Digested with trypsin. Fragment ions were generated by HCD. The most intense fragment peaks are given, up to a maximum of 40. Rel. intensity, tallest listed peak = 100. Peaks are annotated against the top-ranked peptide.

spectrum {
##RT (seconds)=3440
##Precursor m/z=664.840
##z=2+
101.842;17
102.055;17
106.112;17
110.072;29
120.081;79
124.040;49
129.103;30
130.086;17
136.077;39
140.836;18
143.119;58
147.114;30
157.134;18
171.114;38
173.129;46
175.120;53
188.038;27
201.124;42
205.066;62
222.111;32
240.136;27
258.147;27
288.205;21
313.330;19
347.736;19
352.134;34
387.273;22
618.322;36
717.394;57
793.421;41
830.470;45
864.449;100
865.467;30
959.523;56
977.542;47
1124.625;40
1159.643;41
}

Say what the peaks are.
175.120 [y1], 288.205 [y2], 387.273 [y3], 793.421 [y6], 864.449 [y7], 977.542 [y8], 1124.625 [y9], 205.066 [b2], 352.134 [b3], 959.523 [y8-H2O], 120.081 [Imm-F], 136.077 [Imm-Y]

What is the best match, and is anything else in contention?
  GM[+15.9949]FLAQYDVLR, probability 99%